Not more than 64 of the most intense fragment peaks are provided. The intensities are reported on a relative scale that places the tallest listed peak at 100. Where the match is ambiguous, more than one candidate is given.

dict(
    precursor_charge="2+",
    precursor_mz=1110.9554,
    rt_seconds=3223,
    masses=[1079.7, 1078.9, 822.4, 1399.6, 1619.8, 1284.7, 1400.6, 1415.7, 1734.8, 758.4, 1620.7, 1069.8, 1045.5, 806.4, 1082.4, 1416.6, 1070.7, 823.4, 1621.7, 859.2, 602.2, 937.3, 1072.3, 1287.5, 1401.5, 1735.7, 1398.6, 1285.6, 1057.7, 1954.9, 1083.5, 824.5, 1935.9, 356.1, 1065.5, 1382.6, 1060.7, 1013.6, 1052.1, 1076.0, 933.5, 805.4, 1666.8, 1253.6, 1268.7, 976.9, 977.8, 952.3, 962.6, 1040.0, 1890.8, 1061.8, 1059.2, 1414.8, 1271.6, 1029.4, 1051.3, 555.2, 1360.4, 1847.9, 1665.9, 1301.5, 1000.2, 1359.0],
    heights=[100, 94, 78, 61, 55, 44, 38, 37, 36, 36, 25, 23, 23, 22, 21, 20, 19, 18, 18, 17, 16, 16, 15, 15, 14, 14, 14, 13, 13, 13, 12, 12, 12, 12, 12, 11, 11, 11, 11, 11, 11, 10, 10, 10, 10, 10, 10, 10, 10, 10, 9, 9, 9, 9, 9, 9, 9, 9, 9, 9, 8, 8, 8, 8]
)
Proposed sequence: MHSMN(+0.98)GFMYGNQPGLTM(+15.99)C(+57.02)K - 0.95
PTMs: deamidation on N5, oxidation on M17 and carbamidomethylation on C18; Molecular formula: C92H141N25O29S5; Calculated monoisotopic mass: 2219.8931 Da; Protein match: Ceruloplasmin (CP, P00450); Location: 620-638; Neutral mass: 2219.896 Da; Stretches of unproven order: G6-F7, Y9-N11, P13-L15, T16-K19
Peak assignments: 555.2 y4 | 822.4 y7 | 1284.7 y11 | 1415.7 y12 | 1619.8 y14 | 1734.8 y15 | 976.9 y17^2+ | 1045.5 y18^2+ | 356.1 b3 | 602.2 b5 | 806.4 b7 | 937.3 b8 | 1271.6 b11 | 1399.6 b12 | 1666.8 b15 | 805.4 y7-NH3 | 1398.6 y12-NH3 | 1847.9 y16-H2O | 1935.9 y17-NH3 | 1082.4 b9-H2O | 1253.6 b11-H2O | 1382.6 b12-NH3 | 933.5 y16^2+ or y8-NH3 | 823.4 y7 M+1 | 1285.6 y11 M+1 | 1400.6 b12 M+1 | 1416.6 y12 M+1 | 1620.7 y14 M+1 | 1735.7 y15 M+1

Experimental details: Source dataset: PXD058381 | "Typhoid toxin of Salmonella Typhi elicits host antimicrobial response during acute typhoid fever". The sample was obtained from Homo sapiens. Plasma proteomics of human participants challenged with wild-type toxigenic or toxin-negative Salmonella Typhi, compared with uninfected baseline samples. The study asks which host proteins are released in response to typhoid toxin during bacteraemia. The sample: material: blood plasma, immunodepleted of 14 abundant proteins. The peptides result from digestion with trypsin. For these measurements the instrument was LTQ Orbitrap Elite and fragmentation was done by CID. Fragments were measured at unit resolution, so match them within 0.5 m/z.